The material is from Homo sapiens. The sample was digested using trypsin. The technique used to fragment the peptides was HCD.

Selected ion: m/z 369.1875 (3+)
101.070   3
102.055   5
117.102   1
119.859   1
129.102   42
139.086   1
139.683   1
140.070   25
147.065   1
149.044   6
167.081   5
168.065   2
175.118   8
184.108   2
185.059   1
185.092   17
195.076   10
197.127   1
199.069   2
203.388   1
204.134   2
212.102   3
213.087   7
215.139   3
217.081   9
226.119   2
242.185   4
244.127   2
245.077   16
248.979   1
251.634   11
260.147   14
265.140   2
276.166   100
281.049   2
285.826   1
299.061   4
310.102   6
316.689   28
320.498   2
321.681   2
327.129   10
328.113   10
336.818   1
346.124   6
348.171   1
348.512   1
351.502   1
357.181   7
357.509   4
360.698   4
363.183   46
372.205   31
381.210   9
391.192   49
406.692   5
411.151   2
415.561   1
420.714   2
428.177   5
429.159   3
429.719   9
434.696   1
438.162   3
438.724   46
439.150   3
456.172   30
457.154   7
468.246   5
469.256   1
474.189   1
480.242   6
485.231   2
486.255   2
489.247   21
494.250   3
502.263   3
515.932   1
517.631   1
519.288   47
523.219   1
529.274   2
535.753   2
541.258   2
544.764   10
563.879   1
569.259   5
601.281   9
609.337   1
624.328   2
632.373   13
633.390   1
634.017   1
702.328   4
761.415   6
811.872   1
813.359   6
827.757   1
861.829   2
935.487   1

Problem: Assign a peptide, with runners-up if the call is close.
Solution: QTDEIKDTR [0.99]

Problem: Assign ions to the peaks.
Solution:
101.07 → a1
102.06 → immonium E
175.12 → y1
199.07 → internal TD-H2O
212.10 → b2-H2O
213.09 → b2-NH3
217.08 → internal TD
242.19 → internal IK
244.13 → internal KD
245.08 → internal DE
251.63 → y4-NH3^2
260.15 → y4^2
276.17 → y2
316.69 → y5^2
327.13 → b3-H2O
328.11 → b3-NH3
346.12 → internal TDE
363.18 → parent-H2O^3
372.21 → y6-H2O^2
381.21 → y6^2
391.19 → y3
406.69 → b7-H2O^2
429.72 → y7-H2O^2
438.72 → y7^2
456.17 → b4-H2O
457.15 → b4-NH3
480.24 → y8-H2O^2
486.26 → internal DEIK
489.25 → y8^2
502.26 → y4-NH3
519.29 → y4
569.26 → b5-H2O
632.37 → y5
761.42 → y6
813.36 → b7-NH3

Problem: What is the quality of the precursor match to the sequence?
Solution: The theoretical m/z is 369.1876, which gives an error of -0.4 ppm.

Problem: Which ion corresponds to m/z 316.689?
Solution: The ion observed at m/z 316.689 is y5^2. It represents the last 5 residues (IKDTR), charge 2+.